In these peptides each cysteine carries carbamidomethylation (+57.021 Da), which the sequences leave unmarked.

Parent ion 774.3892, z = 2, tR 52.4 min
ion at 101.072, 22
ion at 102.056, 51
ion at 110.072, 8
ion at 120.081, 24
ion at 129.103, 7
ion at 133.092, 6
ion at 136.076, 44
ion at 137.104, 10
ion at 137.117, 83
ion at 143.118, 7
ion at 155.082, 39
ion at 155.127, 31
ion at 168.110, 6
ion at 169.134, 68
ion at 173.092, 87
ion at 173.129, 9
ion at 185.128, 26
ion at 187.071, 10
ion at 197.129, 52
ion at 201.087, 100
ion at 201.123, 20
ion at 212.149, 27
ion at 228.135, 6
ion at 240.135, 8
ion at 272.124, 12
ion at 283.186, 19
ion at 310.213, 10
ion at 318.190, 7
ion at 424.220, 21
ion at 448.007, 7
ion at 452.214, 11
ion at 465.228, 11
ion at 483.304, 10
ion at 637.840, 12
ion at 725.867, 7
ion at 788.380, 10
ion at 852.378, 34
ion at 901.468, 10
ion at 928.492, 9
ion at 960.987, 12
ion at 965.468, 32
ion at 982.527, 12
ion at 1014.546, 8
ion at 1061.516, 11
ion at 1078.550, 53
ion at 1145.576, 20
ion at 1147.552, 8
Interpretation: EGSPVLLNCLM(+15.99)YK(+8.01)
Assignment confidence: 0.99
Elemental formula: C61[13C]6H110N14[15N]2O21S2
Monoisotopic mass: 1546.7615 Da
Mass error: +1.5 ppm
Bond coverage: 8 of 12
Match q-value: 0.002
Source protein: Dolichyl-diphosphooligosaccharide--protein glycosyltransferase subunit STT3A (STT3A, P46977)
Position in protein: 629-641
Residues whose order the peaks leave open: E1-G2, P4-V5, N8-L10
Marked peaks: 102.056 (a1) | 136.076 (immonium Y) | 137.117 (y1-H2O) | 155.127 (y1) | 187.071 (b2) | 310.213 (internal PVL) | 318.190 (y2) | 452.214 (b5-H2O) | 465.228 (y3) | 637.840 (y10²⁺) | 788.380 (y6-CH4SO) | 852.378 (y6) | 901.468 (y7-CH4SO) | 965.468 (y7) | 1014.546 (y8-CH4SO) | 1061.516 (y8-NH3) | 1078.550 (y8)

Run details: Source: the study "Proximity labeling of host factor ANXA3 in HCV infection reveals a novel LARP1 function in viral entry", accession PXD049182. Protease for the digest: trypsin. Instrument and fragmentation method: Q Exactive, HCD.